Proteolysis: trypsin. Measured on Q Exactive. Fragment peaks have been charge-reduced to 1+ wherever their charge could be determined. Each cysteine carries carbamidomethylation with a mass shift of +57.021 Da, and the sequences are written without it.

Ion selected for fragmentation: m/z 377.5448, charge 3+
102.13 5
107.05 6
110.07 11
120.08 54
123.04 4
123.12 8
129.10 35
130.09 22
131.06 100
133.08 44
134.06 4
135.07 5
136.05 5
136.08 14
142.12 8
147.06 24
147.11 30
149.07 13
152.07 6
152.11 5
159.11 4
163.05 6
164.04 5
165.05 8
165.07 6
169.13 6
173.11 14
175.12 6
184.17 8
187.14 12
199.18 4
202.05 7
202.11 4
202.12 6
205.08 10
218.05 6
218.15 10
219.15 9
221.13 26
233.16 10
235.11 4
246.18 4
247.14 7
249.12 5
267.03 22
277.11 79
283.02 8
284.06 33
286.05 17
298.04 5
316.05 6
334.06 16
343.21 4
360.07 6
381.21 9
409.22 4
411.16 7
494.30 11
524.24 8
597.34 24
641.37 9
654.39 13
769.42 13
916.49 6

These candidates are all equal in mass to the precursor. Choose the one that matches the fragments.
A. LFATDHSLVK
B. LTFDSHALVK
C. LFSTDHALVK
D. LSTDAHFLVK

B, which is LTFDSHALVK. The b and y ion matches total 2 for A, 5 for B, 2 for C and 2 for D.

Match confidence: 0.99
Peak annotations:
- imm. H, 110.07
- imm. F, 120.08
- y1-H2O, 129.10
- y1-NH3, 130.09
- y1, 147.11
- a2, 187.14
- y2, 246.18
- y6, 654.39
- y7, 769.42
- y8, 916.49